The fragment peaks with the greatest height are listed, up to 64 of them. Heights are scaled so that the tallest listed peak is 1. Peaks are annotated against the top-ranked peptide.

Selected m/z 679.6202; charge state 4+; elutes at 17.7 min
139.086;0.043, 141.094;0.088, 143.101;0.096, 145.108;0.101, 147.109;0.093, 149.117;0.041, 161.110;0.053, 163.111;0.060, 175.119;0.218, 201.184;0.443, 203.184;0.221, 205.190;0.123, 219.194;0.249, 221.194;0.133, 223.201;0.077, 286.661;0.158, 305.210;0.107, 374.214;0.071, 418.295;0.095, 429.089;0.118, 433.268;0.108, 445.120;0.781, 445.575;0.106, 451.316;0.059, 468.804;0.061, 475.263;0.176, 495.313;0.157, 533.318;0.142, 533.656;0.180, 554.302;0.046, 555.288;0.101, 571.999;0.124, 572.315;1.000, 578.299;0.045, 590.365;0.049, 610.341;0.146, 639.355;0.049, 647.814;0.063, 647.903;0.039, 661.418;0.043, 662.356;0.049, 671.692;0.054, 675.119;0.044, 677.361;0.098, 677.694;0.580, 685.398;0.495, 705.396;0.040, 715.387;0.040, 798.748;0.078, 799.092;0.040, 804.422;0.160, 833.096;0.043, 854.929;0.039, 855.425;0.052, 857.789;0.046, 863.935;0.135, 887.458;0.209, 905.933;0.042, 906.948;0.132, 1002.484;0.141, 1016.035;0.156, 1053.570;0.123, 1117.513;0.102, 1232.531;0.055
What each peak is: [(572.315, "y5"), (677.694, "b10+++"), (685.398, "y6"), (175.119, "y1"), (887.458, "y8"), (533.656, "b6+++"), (475.263, "y4"), (286.661, "y5++"), (495.313, "b5+++"), (1016.035, "b10++"), (610.341, "b8+++"), (1002.484, "y9"), (571.999, "b7+++"), (433.268, "b1"), (305.210, "whole tag"), (1117.513, "y10"), (555.288, "y5-NH3"), (374.214, "y3"), (468.804, "b3++"), (1232.531, "y11"), (639.355, "b9+++"), (554.302, "y5-H2O"), (675.119, "p-H2O++++"), (715.387, "b11+++")]
Candidates:
- (itraq8)-QK(itraq8)AK(itraq8)DDDDSDIPTAQR, 0.99
Modifications: an iTRAQ 8-plex tag on the N-terminus, an iTRAQ 8-plex tag on K2 and an iTRAQ 8-plex tag on K4
Calculated mass: 2714.4603 Da
Error: -3.2 ppm
Observed mass: 2714.452 Da
Residues whose order the peaks leave open: K2-A3, K4-D5, A14-Q15

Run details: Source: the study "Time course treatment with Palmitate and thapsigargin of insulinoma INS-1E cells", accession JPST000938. Sample organism: Rattus rattus. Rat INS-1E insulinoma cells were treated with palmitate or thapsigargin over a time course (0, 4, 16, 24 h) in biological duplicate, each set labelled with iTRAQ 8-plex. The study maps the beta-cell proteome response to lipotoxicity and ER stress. Recorded for this sample: material: INS-1E insulinoma cells; strain: INS-1E. Proteolytic enzyme: trypsin. For these measurements the instrument was LTQ Orbitrap Velos and fragmentation was done by HCD.